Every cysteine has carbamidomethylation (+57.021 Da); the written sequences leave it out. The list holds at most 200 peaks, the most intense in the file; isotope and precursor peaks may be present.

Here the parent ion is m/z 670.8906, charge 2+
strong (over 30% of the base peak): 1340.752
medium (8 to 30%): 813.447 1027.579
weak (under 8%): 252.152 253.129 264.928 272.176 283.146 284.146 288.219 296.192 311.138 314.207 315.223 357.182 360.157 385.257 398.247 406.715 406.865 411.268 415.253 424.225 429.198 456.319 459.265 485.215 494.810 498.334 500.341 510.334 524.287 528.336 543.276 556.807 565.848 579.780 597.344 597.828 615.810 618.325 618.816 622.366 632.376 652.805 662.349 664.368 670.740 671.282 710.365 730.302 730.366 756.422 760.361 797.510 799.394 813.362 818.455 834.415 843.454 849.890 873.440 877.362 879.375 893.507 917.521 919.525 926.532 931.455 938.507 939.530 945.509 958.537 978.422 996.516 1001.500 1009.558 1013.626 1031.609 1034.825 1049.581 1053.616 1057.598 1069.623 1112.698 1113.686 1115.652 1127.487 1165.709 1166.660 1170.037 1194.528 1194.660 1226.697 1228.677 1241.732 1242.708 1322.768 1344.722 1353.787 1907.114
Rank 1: VK[hydroxyisobutyryl]TLGEELLPR, very likely
PTMs: hydroxyisobutyrylation on K2 | Calculated monoisotopic mass: 1339.7711 Da | Error: -3.3 ppm | From protein: Huntingtin-interacting protein 1 (Hip1, Q8VD75) | Residues: 752-762 | Protein's organism: Mus musculus | Observed mass: 1339.767 Da | Residues whose order the peaks leave open: none
Fragment assignments: 272.176 = y(2), 296.192 = b(2)-H2O, 314.207 = b(2), 385.257 = y(3), 415.253 = b(3), 429.198 = internal LGEE, 498.334 = y(4), 510.334 = b(4)-H2O, 528.336 = b(4), 756.422 = y(6), 813.447 = y(7), 843.454 = b(7), 926.532 = y(8), 938.507 = b(8)-H2O, 1009.558 = y(9)-H2O, 1027.579 = y(9), 1069.623 = b(9), 1166.660 = b(10), 1241.732 = y(10)

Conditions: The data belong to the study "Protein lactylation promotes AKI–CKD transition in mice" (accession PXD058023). The sample derives from Mus musculus. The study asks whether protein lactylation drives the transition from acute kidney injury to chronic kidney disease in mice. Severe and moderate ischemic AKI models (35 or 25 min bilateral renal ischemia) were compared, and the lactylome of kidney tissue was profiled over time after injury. Sample conditions: material: kidney. The proteins had been digested by trypsin. The peptides were measured on timsTOF Pro. The software merged each recognised isotope cluster into one peak at charge 1.